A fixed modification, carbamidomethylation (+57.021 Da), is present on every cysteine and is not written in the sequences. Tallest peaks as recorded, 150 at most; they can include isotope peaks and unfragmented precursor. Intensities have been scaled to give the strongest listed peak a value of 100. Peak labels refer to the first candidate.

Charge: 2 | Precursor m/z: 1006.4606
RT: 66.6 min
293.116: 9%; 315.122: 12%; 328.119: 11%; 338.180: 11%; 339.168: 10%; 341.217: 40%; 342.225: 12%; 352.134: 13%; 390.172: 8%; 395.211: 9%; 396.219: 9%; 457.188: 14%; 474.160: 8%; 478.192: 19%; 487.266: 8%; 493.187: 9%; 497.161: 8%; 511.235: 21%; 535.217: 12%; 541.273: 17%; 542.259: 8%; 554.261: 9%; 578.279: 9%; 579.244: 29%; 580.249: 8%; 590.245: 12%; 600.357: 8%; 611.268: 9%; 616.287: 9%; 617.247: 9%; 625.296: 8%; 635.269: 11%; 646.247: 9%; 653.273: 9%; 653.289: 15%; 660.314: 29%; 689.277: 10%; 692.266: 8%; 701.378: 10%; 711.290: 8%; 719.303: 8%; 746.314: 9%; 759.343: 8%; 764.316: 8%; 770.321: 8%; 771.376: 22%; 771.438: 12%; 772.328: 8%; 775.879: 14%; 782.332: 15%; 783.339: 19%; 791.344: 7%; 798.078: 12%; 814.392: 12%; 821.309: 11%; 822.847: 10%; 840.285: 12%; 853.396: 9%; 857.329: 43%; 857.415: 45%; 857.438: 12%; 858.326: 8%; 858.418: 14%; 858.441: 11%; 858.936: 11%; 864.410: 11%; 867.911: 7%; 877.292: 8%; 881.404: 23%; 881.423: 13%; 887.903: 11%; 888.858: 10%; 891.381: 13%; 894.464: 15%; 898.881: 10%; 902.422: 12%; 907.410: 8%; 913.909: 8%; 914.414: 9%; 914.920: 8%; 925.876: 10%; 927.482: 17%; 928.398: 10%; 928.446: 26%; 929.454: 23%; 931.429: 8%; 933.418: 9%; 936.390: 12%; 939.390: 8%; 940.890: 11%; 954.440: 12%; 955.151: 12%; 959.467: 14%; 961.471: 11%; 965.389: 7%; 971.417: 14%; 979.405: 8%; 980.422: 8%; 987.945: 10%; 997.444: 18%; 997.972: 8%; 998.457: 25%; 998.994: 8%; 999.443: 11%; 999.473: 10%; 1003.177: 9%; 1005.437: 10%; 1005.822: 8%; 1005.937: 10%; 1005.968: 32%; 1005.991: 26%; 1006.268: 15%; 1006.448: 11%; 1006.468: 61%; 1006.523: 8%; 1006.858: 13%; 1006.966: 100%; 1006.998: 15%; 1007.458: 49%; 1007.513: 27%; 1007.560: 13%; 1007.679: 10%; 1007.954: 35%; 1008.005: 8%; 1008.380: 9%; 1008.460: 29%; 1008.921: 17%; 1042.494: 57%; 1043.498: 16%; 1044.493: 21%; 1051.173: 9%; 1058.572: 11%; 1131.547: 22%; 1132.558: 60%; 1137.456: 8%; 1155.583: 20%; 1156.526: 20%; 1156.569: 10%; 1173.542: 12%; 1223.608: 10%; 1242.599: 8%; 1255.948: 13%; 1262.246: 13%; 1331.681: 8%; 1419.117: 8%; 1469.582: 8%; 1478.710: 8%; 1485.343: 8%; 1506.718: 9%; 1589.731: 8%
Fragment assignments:
ion	m/z
y2 +YR	338.180
y3 +G	395.211
y7	857.415
y8 +A	928.446
y9 +N	1042.494
y10 +I	1155.583
y15++	913.909
b4	478.192
b5 +T	579.244
b7 +DY	857.329
y13-NH3++	759.343
prec-H2O++	997.444
prec++	1006.448
b5 iso1	580.249
b7 iso1	858.326
y7 iso1	858.418
y15++ iso1	914.414
y15++ iso2	914.920
y8 iso1	929.454
y9 iso1	1043.498
Proposed peptide: GQEYTDYINASFIDGYR, 0.99
Calculated monoisotopic mass: 2010.8959 Da
Error: +5.3 ppm
Backbone bonds with an ion: 9 of 16
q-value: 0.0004
Species: Homo sapiens
Measured neutral mass: 2010.907 Da
Residues the ladder does not order: G1-Q2, E3-Y4, D6-Y7, S11-D14, Y16-R17

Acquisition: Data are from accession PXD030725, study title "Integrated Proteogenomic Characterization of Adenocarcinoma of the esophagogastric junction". Species: Homo sapiens. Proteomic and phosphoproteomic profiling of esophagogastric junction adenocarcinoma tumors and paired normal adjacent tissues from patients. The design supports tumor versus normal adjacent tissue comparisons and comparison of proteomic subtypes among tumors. Conditions of this sample: material: esophagogastric junction tissue. Proteins were cut into peptides with trypsin. For these measurements the instrument was autoflex.